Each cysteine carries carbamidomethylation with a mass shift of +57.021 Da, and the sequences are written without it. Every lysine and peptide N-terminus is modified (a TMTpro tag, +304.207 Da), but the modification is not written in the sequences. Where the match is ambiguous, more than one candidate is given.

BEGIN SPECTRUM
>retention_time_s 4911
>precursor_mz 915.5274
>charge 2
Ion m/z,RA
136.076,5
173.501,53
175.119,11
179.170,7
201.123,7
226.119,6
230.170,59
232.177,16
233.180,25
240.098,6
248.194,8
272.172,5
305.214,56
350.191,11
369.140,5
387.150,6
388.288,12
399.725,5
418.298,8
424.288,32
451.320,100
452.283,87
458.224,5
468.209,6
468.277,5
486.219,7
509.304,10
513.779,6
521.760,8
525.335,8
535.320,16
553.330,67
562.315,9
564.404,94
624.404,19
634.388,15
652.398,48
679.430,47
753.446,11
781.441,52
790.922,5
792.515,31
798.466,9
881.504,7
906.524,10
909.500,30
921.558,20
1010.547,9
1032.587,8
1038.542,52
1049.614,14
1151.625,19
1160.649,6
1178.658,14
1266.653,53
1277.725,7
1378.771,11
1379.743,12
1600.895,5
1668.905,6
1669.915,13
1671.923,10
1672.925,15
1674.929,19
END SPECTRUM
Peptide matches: {"FTVEQEIDLK": "very high, 99%"}
PTMs: only the fixed ones; Elemental formula: C71[13C]14H138N14[15N]4O25; Calculated mass: 1829.0432 Da; Precursor mass error: -1.6 ppm; Explained intensity: 73%; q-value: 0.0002; Protein: Neuroserpin (Serpini1, Q9JLD2); Residues the ladder does not order: none
Ion assignments:
* 201.123 = int. TV
* 305.214 = tag ion
* 369.140 = int. EQE-H2O
* 387.150 = int. EQE
* 424.288 = a1
* 451.320 = y1
* 452.283 = b1
* 458.224 = int. TVEQ
* 486.219 = int. VEQE
* 525.335 = a2
* 535.320 = b2-H2O
* 553.330 = b2
* 564.404 = y2
* 624.404 = a3
* 634.388 = b3-H2O
* 652.398 = b3
* 679.430 = y3
* 753.446 = a4
* 781.441 = b4
* 792.515 = y4
* 881.504 = a5
* 906.524 = p-H2O++
* 909.500 = b5
* 921.558 = y5
* 1010.547 = a6
* 1032.587 = y6-NH3
* 1038.542 = b6
* 1049.614 = y6
* 1151.625 = b7
* 1160.649 = y7-H2O
* 1178.658 = y7
* 1266.653 = b8
* 1277.725 = y8
* 1378.771 = y9
* 1379.743 = b9

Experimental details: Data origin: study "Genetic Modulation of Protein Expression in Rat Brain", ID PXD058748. Sample: Rattus norvegicus. The sample: material: whole brain. The protease used was trypsin. Note that the data were acquired on Orbitrap Fusion with HCD fragmentation.